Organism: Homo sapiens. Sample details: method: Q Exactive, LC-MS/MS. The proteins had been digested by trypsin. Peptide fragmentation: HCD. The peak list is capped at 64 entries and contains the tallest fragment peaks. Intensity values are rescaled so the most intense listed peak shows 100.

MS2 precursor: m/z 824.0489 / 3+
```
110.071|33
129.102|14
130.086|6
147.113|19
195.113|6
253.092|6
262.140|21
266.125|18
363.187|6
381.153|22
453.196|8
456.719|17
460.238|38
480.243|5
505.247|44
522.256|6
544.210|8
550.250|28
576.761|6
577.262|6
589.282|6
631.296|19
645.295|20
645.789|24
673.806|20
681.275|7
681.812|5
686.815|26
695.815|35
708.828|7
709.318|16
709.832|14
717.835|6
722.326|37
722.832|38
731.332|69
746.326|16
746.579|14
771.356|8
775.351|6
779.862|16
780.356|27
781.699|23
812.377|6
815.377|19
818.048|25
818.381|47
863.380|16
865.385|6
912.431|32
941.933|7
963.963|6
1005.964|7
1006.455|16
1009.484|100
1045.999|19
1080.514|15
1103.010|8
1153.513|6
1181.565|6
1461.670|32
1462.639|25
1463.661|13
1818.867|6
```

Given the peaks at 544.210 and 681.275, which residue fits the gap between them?
Gap: 137.065 | Match: histidine (H) | Residue mass: 137.059

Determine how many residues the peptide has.
22 residues long.

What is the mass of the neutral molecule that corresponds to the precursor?
That works out to 2469.125 Da: (m/z − 1.00728) × 3.

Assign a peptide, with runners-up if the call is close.
AGHDYHVRSEHTAPPPEEPTDK
Match confidence: near certain, 99%
Alternatives: n/a

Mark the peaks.
mz,ion
110.071,immonium H
129.102,y1-H2O
130.086,y1-NH3
147.113,y1
195.113,int PP
253.092,int HD
262.140,y2
266.125,b3
363.187,y3
381.153,b4
453.196,int PPEE
456.719,y8^2
460.238,y4
505.247,y9^2
544.210,b5
550.250,int PPPEE
576.761,b10^2
577.262,b10^2 M+1
589.282,y5
645.295,b11^2
681.275,b6
686.815,b12-H2O^2
695.815,b12^2
722.326,b13-H2O^2
722.832,b13-NH3^2
731.332,b13^2
771.356,b14-NH3^2
779.862,b14^2
780.356,b14^2 M+1
815.377,y7
818.048,precursor-H2O^3
818.381,precursor-NH3^3
912.431,y8
963.963,y17^2
1005.964,b18^2
1006.455,b9-NH3
1009.484,y9
1080.514,y10
1103.010,y19^2
1153.513,b21-H2O^2
1181.565,y11
1461.670,b13

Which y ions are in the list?
y1, y2, y3, y4, y5, y7, y8, y9, y10, y11, y17 and y19.

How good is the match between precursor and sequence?
The deviation from the calculated m/z of 824.0509 is -2.4 ppm.

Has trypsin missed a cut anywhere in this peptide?
Yes; the enzyme missed 1, after R8.

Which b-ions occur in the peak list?
b3, b4, b5, b6, b10, b11, b12, b13, b14 and b18.